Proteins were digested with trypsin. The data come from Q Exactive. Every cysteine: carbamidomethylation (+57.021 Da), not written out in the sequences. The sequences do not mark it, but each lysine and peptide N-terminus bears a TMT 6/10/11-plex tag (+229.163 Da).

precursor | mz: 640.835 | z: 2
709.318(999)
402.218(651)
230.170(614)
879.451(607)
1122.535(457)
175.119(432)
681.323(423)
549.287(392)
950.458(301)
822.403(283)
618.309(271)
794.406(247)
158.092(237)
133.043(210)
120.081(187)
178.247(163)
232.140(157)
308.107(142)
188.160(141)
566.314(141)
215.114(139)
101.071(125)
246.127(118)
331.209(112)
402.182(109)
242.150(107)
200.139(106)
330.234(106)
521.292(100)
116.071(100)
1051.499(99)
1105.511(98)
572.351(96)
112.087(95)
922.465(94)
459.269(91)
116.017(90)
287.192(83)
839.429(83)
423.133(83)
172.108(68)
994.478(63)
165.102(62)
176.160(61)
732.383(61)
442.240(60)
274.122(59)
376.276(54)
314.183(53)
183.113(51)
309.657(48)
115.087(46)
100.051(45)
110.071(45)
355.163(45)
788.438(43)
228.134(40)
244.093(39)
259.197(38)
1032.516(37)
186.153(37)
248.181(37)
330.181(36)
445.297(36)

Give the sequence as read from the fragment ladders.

Precursor m/z 640.835 at 2+ works out to 1279.655 Da neutral mass.

Starting from water plus a proton (19.018), the y series reads from the C-terminus:
y1 175.119: +156.101 = R
y2 232.140: +57.021 = G
y3 331.209: +99.069 = V
y4 459.269: +128.060 = Q
y5 572.351: +113.082 = L/I
y6 732.383: +160.032 = C(+57.02)
y7 879.451: +147.068 = F
y8 994.478: +115.027 = D
Intact peptide (MH+) less the final y ion: 286.18 = G with the terminal +229.16

With a proton (1.007) as the starting point, the b ladder from the N-terminus reads:
b1 287.192: +286.185 = G with the terminal +229.16
b2 402.218: +115.026 = D
b3 549.287: +147.069 = F
b4 709.318: +160.031 = C(+57.02)
b5 822.403: +113.085 = L/I
b6 950.458: +128.055 = Q
Taking water and the last b ion from MH+ leaves 312.19 = a mass that would fit R + R

Peptide: GDFCIQVGR | calculated mass: 1279.655 Da. The ladders do not distinguish L from I.

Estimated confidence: 0.99
Interpreted peaks:
b4	709.318
b2	402.218
tag ion	230.170
y7	879.451
y1	175.119
a4	681.323
b3	549.287
b6	950.458
b5	822.403
a5	794.406
y1-NH3	158.092
imm C(cam)	133.043
imm F	120.081
y2	232.140
internal FC	308.107
y2-NH3	215.114
imm Q	101.071
internal CI-CO	246.127
y3	331.209
internal CIQ	402.182
internal IQ	242.150
internal QV-CO	200.139
a3	521.292
y5	572.351
imm R-NH3	112.087
a6	922.465
y4	459.269
b1	287.192
internal DFC	423.133
y8	994.478
y6	732.383
y4-NH3	442.240
internal CI	274.122
y3-NH3	314.183
internal QV	228.134
a1	259.197